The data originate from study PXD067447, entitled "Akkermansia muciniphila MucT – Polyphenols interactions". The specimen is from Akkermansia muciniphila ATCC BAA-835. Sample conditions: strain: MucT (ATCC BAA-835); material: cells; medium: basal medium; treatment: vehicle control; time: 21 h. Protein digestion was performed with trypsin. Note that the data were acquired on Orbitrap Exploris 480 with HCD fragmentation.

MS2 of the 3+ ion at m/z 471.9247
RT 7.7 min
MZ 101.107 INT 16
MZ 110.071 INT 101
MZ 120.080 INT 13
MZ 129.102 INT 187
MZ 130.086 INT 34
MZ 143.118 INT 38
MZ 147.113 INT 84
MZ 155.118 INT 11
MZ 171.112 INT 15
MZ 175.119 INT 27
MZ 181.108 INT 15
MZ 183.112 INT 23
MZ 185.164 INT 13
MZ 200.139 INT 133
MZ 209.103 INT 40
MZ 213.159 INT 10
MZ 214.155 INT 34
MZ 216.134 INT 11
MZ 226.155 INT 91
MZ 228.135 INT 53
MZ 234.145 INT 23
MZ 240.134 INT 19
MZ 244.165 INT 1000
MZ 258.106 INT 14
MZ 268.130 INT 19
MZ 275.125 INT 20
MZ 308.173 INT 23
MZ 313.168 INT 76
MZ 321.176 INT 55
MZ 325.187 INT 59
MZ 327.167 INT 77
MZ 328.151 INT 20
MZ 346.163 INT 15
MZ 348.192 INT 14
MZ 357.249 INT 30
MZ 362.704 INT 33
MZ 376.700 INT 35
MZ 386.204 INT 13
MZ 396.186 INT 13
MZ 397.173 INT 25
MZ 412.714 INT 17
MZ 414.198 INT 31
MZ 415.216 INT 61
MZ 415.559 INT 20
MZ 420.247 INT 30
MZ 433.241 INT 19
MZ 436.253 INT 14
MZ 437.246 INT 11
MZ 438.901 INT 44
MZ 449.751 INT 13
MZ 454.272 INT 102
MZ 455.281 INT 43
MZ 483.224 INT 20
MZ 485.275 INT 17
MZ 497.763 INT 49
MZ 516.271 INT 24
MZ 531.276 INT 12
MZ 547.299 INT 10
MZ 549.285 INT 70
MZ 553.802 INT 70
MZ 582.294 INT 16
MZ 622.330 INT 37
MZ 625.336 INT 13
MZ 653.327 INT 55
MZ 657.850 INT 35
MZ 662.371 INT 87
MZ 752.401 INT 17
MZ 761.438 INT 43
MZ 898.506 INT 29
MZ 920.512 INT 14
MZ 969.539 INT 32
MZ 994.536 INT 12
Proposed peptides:
1. VAHHAHVIEVSSK (confidence 0.99)
Chemical formula: C62H100N20O18
Theoretical neutral mass: 1412.7524 Da
Precursor mass error: -0.1 ppm
Explained intensity: 40%
Backbone bonds with an ion: 12 of 12
Organism: Akkermansia muciniphila
Precursor neutral mass: 1412.752 Da
Marked peaks: y1-18 at 129.102, immonium H at 110.071, y6 at 662.371, y1 at 147.113, b6(2+) at 327.167, y10(2+) at 553.802, y5 at 549.285, b6 at 653.327, y3 at 321.176, b9(2+) at 497.763, y12(3+) at 438.901, y7 at 761.438, a2 at 143.118, y11(2+) at 622.330, b7(2+) at 376.700, y12(2+) at 657.850, y1-17 at 130.086, y9 at 969.539, y4 at 420.247, y8 at 898.506, b5 at 516.271, b3 at 308.173, y2 at 234.145, int HHAH at 483.224, b8(2+) at 433.241, b7 at 752.401, y9(2+) at 485.275, immonium K at 101.107, b2 at 171.112, int AHH at 346.163, y8(2+) at 449.751, a6 at 625.336, b9 at 994.536, y5-18 at 531.276, y2-18 at 216.134, b10(2+) at 547.299